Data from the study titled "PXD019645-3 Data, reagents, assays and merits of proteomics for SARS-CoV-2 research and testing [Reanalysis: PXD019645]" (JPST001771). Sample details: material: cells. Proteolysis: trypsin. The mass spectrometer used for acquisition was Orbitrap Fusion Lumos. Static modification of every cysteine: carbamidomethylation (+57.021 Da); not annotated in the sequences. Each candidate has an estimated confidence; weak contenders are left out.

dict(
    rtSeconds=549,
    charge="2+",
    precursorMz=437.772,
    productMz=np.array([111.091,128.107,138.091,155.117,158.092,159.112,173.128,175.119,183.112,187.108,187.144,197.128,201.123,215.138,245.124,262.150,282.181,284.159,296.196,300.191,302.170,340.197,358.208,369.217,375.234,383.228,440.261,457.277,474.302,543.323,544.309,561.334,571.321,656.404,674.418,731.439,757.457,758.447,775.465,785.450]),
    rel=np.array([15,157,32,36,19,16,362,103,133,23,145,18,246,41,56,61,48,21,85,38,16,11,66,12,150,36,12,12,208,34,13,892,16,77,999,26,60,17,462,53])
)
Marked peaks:
- y1-NH3+, 158.092
- internal SV-CO, 159.112
- a2+, 173.128
- y1+, 175.119
- b2-H2O+, 183.112
- internal SV, 187.108
- internal TL-CO, 187.144
- internal TL-H2O, 197.128
- b2+, 201.123
- internal TL, 215.138
- y2-NH3+, 245.124
- y2+, 262.150
- internal LSV-H2O, 282.181
- internal TLS-H2O, 284.159
- b3-H2O+, 296.196
- internal LSV, 300.191
- internal TLS, 302.170
- y3-NH3+, 358.208
- y3+, 375.234
- b4-H2O+, 383.228
- y4-NH3+, 457.277
- y4+, 474.302
- y5-H2O+, 543.323
- y5-NH3+, 544.309
- y5+, 561.334
- y6-H2O+, 656.404
- y6+, 674.418
- y7-H2O+, 757.457
- y7+, 775.465
Interpretation: VTLSVLSR [99%]
Mods: none; Chemical formula: C38H71N11O12; Monoisotopic mass: 873.5284 Da; Share of listed intensity explained: 92%; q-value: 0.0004; Precursor neutral mass: 873.529 Da